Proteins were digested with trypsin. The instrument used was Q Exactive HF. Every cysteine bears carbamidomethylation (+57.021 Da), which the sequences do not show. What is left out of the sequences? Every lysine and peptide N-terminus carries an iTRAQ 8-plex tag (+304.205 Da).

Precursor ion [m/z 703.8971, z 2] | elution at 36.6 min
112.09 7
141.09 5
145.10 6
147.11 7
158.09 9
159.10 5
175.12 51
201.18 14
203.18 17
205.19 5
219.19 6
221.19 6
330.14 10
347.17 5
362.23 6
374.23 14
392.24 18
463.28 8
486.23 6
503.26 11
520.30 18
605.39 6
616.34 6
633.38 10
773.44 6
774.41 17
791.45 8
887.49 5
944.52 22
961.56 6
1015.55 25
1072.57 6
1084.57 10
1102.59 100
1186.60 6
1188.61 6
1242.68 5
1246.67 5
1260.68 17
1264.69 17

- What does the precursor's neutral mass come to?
  1405.780 Da, i.e. (m/z − 1.00728) × 2.

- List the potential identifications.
  SAGIASLGVGDR (99%)

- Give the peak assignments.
  175.12 y1, 347.17 y3, 503.26 y5, 616.34 y6, 774.41 y8, 887.49 y9, 944.52 y10, 1015.55 y11, 392.24 b1, 463.28 b2, 520.30 b3, 633.38 b4, 791.45 b6, 961.56 b8, 158.09 y1-NH3, 330.14 y3-NH3, 486.23 y5-NH3, 773.44 b6-H2O, 605.39 a4, 112.09 Imm-R-NH3

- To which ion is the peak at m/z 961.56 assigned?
  The ion b8 gives the peak at m/z 961.56; it corresponds to the first 8 residues (SAGIASLG), charge 1+.

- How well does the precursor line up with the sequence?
  Taking 703.8989 as the calculated m/z, the error equals -2.5 ppm.

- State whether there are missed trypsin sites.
  Zero missed sites.